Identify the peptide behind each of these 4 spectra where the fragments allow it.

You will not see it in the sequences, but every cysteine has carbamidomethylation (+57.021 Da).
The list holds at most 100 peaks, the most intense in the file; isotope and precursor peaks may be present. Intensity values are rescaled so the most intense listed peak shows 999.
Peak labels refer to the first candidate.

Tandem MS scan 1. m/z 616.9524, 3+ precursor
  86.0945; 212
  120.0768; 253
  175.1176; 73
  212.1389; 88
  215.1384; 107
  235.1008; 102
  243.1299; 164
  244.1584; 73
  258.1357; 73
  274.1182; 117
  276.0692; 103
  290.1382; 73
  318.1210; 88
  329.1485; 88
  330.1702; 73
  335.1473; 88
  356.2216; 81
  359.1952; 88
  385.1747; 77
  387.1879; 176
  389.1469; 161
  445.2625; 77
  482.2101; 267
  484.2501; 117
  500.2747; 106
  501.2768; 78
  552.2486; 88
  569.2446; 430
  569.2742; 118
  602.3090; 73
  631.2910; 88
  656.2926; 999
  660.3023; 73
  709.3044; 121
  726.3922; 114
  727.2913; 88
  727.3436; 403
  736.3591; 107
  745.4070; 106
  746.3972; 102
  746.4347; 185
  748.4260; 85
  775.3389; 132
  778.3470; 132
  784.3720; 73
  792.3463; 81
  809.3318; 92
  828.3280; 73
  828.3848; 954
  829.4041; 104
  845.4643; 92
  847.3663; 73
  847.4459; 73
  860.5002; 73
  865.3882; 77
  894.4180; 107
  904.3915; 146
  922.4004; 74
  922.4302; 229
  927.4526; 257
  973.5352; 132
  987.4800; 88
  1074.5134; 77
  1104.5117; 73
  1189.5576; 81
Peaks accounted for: 175.1176: y1 +R; 335.1473: y2 +C; 482.2101: y3 +F; 569.2446: y4 +S; 656.2926: y5 +S; 828.3848: y7 +TA; 927.4526: y8 +V; 1074.5134: y9 +F; 387.1879: b4; 500.2747: b5 +L; 660.3023: b6 +C; 775.3389: b7 +D; 922.4004: b8 +F; 318.1210: y2-NH3; 709.3044: y6-H2O; 904.3915: b8-H2O; 1104.5117: b10-H2O; 359.1952: a4; 356.2216: internal-LEL; 389.1469: internal-LCD; 86.0945: imm(L/I)
Suggested sequence: GSLELCDFVTASSFCR (firm, 99%)
Modifications: only the fixed ones | Organism: Homo sapiens

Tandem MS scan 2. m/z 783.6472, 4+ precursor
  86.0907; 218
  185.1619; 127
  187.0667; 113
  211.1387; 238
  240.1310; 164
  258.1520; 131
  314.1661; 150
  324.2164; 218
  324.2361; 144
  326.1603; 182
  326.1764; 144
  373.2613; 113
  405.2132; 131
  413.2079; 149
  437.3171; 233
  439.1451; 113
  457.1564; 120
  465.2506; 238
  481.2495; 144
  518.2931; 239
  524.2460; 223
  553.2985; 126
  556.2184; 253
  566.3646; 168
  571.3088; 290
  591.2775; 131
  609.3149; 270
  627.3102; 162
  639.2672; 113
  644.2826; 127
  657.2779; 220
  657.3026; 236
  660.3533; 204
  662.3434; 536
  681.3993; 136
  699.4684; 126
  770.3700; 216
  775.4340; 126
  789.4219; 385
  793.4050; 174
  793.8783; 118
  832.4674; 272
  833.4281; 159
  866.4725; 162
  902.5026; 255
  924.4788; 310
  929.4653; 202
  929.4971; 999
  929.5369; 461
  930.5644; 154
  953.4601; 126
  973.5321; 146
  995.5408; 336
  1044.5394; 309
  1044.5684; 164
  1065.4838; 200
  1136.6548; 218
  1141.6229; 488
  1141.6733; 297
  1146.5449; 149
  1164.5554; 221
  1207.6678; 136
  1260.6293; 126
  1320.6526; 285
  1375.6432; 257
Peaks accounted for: 373.2613: y3 +VVR; 662.3434: y5 +CE; 775.4340: y6 +L; 929.4971: y8 +PG; 465.2506: y8²⁺; 1044.5394: y9 +D; 1260.6293: y11 +SE; 1375.6432: y12 +D; 793.4050: y14²⁺ +PL; 481.2495: b4; 609.3149: b5 +Q; 1065.4838: b9; 1164.5554: b10 +V; 1320.6526: b12 +VG; 1146.5449: b10-H2O
Suggested sequence: VSFFQPDDEVVGILPLDSEDPGLCEVVR (tentative, 60%); or other (tentative, 40%)

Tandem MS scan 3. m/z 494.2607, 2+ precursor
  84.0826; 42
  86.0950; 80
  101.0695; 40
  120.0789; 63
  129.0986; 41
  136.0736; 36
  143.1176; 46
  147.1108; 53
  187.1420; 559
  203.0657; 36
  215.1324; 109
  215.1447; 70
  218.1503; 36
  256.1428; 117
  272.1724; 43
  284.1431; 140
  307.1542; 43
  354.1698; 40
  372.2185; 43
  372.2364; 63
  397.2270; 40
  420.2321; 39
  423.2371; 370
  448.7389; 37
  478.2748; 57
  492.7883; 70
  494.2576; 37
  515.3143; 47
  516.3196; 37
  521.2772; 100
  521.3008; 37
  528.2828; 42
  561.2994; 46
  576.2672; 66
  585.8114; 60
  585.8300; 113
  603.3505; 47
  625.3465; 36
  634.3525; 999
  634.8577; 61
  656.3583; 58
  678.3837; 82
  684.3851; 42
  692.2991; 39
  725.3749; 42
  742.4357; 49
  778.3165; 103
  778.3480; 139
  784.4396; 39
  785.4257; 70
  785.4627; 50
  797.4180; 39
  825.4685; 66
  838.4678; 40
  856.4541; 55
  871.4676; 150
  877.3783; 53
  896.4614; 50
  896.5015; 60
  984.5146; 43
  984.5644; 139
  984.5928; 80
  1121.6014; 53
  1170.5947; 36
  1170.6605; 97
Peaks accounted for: 147.1108: y1 +K; 420.2321: y3 +IC; 521.2772: y4 +T; 634.3525: y5 +I; 354.1698: b3 +(-17.03)-QIE; 84.0826: imm(K-NH3); 86.0950: imm(L/I)
Suggested sequence: (-17.03)-QIEITICK (fair, 75%); or other (speculative, 25%)

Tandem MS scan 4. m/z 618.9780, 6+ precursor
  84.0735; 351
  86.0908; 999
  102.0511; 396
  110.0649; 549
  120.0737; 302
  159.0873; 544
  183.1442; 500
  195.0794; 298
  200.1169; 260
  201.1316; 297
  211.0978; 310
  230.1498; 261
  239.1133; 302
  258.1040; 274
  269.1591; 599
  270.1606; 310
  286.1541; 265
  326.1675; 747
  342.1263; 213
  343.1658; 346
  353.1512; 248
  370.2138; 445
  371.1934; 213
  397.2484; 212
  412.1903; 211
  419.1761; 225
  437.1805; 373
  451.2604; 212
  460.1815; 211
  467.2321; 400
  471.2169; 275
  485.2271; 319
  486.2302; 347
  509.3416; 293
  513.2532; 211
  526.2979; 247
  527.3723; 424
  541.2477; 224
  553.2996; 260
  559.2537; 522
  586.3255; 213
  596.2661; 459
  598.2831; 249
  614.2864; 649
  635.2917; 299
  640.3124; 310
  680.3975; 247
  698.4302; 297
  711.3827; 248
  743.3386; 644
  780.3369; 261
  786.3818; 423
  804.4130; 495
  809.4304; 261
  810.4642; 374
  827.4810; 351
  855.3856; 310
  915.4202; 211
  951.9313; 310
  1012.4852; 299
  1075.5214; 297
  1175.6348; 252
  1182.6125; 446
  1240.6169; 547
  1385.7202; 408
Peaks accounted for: 269.1591: y2 +HL; 370.2138: y3 +T; 485.2271: y4 +D; 614.2864: y5 +E; 780.3369: y13²⁺; 596.2661: y15³⁺ +NL; 698.4302: b7; 1385.7202: b13; 1075.5214: b29³⁺; 467.2321: y4-H2O; 397.2484: b4-NH3; 509.3416: b5-H2O; 680.3975: b7-H2O; 1182.6125: b12-NH3; 326.1675: internal-PLD; 553.2996: internal-PLDNL
Suggested sequence: KVVSLNGELGDSWIVPLDNLTKDDLDEEEDTHL (good, 90%)
Modifications: none | Organism: Homo sapiens

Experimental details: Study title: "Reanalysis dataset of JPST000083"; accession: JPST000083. Derived from Homo sapiens. The proteins had been digested by trypsin. Spectra were acquired on TripleTOF 5600.